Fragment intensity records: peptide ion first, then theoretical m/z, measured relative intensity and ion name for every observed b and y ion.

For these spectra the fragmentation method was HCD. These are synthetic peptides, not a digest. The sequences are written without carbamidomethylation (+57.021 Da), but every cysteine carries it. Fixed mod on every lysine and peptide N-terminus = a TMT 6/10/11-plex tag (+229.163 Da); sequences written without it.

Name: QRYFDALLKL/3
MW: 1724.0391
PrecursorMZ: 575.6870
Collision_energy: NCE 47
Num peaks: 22
120.0811 33 immonium F
132.1019 4 y1
257.6686 20 b2++
339.2003 6 b3++
358.2288 18 b1
412.7345 5 b4++
470.2479 100 b5++
489.3598 46 y2
505.7665 19 b6++
514.3299 4 b2
562.3085 11 b7++
602.4438 27 y3
618.8505 2 b8++
677.3932 2 b3
715.5280 6 y4
786.5651 9 y5
824.4617 2 b4
901.5920 2 y6
939.4886 36 b5
1010.5257 13 b6
1123.6097 7 b7
1236.6938 2 b8

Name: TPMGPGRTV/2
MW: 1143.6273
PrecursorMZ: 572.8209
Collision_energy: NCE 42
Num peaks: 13
118.0863 5 y1
219.1339 20 y2
331.2179 100 b1
375.2350 4 y3
463.7576 17 b7++
514.2814 6 b8++
529.3093 8 y5
559.3112 28 b3
586.3307 25 y6
616.3326 55 b4
717.3712 16 y7
770.4068 15 b6
814.4240 97 y8

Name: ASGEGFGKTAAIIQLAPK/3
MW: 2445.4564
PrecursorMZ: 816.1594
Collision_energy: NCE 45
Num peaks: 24
237.1679 2 y2++
301.2073 23 b1
376.2757 51 y1
388.2393 11 b2
445.2608 7 b3
473.3285 100 y2
544.3656 20 y3
574.3034 18 b4
596.8400 15 b8++
631.3249 13 b5
647.3638 25 b9++
657.4497 8 y4
682.8824 37 b10++
718.4009 57 b11++
774.9429 26 b12++
778.3933 10 b6
785.5082 3 y5
831.4850 7 b13++
835.4147 8 b7
895.5143 4 b14++
1192.6726 5 b8
1293.7203 2 b9
1364.7574 6 b10
1435.7946 4 b11

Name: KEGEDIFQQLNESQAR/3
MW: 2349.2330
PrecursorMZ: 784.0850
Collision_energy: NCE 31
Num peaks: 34
175.1190 14 y1
246.1561 3 y2
294.2177 2 b1++
358.7390 7 b2++
374.2146 3 y3
387.2497 2 b3++
451.7710 8 b4++
461.2467 13 y4
509.2845 100 b5++
537.2703 1 y9++
565.8265 32 b6++
587.4281 1 b1
590.2892 7 y5
639.3607 36 b7++
703.3900 35 b8++
704.3322 23 y6
767.4193 36 b9++
817.4163 26 y7
823.9614 13 b10++
880.9828 7 b11++
902.5347 1 b4
945.4749 31 y8
989.0201 2 b13++
1017.5617 8 b5
1053.0494 2 b14++
1073.5334 19 y9
1088.5680 8 b15++
1130.6458 7 b6
1220.6018 15 y10
1277.7142 6 b7
1333.6859 15 y11
1405.7727 3 b8
1448.7129 2 y12
1634.7769 2 y14

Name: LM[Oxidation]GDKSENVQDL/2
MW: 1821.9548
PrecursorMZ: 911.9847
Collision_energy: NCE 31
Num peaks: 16
132.1019 4 y1
343.2543 25 b1
375.1874 7 y3
490.2897 6 b2
553.8176 5 b6++
618.3389 18 b7++
662.3381 23 b4
675.3604 37 b8++
724.8946 41 b9++
788.9239 46 b10++
846.4374 100 b11++
1161.6312 23 y8
1333.6797 6 y10
1349.7135 2 b8
1448.7820 2 b9
1480.7151 2 y11

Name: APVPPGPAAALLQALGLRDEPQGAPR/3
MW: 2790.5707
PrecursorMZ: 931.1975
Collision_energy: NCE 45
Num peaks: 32
172.1080 3 y3++
175.1190 20 y1
272.1717 17 y2
301.2073 100 b1
343.2088 4 y3
398.2601 48 b2
400.2303 9 y4
497.3285 67 b3
528.2889 2 y5
594.3813 5 b4
625.3416 73 y6
654.8546 2 y12++
690.3731 3 y13++
748.4555 24 b6
754.3842 51 y7
810.9445 7 y15++
867.4865 7 y16++
869.4112 10 y8
903.0051 7 y17++
916.5453 5 b8
938.5236 10 y18++
974.0422 5 y19++
987.5825 3 b9
1022.5685 6 y20++
1051.0792 9 y21++
1058.6196 4 b10
1099.6056 15 y22++
1148.1321 16 y23++
1171.7036 2 b11
1195.6178 2 y11
1246.1926 2 y25++
1308.7019 2 y12